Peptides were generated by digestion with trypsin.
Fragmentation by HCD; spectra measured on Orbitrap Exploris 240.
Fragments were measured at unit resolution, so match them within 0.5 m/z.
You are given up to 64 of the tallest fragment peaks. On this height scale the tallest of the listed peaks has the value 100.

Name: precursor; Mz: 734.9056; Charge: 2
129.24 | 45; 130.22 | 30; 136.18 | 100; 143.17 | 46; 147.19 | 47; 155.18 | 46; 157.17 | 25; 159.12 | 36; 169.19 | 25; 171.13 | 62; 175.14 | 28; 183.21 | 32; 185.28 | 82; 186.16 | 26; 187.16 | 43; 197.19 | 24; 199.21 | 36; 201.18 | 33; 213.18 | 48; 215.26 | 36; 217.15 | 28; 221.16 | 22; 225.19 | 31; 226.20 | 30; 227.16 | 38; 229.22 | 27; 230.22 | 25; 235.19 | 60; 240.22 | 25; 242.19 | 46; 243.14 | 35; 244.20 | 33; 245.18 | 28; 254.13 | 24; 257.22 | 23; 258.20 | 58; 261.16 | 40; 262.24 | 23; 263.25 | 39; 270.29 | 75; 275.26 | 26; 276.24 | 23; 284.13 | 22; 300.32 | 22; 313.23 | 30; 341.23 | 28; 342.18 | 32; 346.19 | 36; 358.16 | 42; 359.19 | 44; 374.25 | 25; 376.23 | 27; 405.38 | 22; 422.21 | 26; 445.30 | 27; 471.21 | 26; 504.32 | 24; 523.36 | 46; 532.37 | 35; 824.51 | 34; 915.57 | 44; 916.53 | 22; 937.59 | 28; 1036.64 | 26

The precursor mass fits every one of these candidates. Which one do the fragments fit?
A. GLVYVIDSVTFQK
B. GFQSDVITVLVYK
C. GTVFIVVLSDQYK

A; GLVYVIDSVTFQK. The counts of b and y ions that match are 10 for A, 1 for B and 6 for C.

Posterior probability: 0.99
Matched peaks: 129.24 y1-18 | 136.18 imm Y | 143.17 a2 | 147.19 y1 | 171.13 b2 | 242.19 a3 | 257.22 y2-18 | 270.29 b3 | 275.26 y2 | 405.38 a4 or y3-17 | 422.21 y3 | 504.32 a5 | 523.36 y4 | 532.37 b5 | 824.51 y7 | 937.59 y8 | 1036.64 y9